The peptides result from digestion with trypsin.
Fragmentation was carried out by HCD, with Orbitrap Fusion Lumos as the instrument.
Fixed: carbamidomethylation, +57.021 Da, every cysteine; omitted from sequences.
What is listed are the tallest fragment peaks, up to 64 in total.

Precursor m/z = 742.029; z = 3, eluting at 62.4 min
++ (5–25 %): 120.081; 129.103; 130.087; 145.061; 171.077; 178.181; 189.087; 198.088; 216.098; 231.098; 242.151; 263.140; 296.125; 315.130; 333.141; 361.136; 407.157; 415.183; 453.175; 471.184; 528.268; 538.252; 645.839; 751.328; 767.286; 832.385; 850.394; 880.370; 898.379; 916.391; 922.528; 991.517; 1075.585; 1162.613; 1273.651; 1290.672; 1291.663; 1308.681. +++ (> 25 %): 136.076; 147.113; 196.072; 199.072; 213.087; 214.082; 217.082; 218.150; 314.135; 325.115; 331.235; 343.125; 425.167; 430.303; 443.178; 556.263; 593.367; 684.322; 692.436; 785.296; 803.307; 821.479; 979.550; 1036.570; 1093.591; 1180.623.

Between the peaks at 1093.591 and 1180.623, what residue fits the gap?
A residue mass of 87.032, that of serine (S), matches the observed gap of 87.032.

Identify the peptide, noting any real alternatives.
GSSEPDTEIQSGGGTEVYVLAK
Estimated probability: 99%

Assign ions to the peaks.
{"129.103": "y1-H2O+", "130.087": "y1-NH3+", "136.076": "immonium Y", "145.061": "b2+", "147.113": "y1+", "189.087": "internal SE-CO", "198.088": "internal QS-H2O", "199.072": "internal SE-H2O", "213.087": "internal PD", "214.082": "b3-H2O+", "216.098": "internal QS", "217.082": "internal SE", "218.150": "y2+", "231.098": "internal TE", "242.151": "internal IQ", "263.140": "internal VY", "296.125": "internal SEP-H2O", "314.135": "internal SEP", "331.235": "y3+", "333.141": "a4+", "343.125": "b4-H2O+", "361.136": "b4+", "430.303": "y4+", "443.178": "internal EPDT", "556.263": "internal PDTEI", "593.367": "y5+", "645.839": "y13-H2O++", "684.322": "internal PDTEIQ", "692.436": "y6+", "785.296": "b8-H2O+", "803.307": "b8+", "821.479": "y7+", "898.379": "b9-H2O+", "916.391": "b9+", "922.528": "y8+", "979.550": "y9+", "1036.570": "y10+", "1075.585": "y11-H2O+", "1093.591": "y11+", "1162.613": "y12-H2O+", "1180.623": "y12+", "1290.672": "y13-H2O+", "1291.663": "y13-NH3+", "1308.681": "y13+"}